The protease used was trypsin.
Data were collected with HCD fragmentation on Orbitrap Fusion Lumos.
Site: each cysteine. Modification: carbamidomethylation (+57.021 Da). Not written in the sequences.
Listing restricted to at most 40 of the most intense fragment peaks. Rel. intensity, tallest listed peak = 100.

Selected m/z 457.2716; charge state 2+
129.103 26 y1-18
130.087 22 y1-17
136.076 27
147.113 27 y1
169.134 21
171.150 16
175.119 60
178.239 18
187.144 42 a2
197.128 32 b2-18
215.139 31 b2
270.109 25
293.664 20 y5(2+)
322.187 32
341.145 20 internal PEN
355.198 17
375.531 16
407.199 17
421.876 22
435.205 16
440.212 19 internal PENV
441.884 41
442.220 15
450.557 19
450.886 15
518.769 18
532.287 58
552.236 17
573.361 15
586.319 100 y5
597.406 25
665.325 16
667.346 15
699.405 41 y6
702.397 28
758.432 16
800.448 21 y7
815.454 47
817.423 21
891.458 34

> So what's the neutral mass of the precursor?
912.529 Da [(m/z − 1.00728) × 2].

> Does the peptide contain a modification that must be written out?
None to report.

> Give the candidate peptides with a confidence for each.
LTLPENVK
Reliability: highly likely, 95%
Also possible: n/a

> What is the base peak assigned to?
At m/z 586.319: y5, corresponding to the last 5 residues (PENVK), charge 1+.

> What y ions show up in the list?
y1, y5, y6 and y7.

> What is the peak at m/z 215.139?
It is b2 at m/z 215.139: the first 2 residues (LT), charge 1+.

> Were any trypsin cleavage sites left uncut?
None.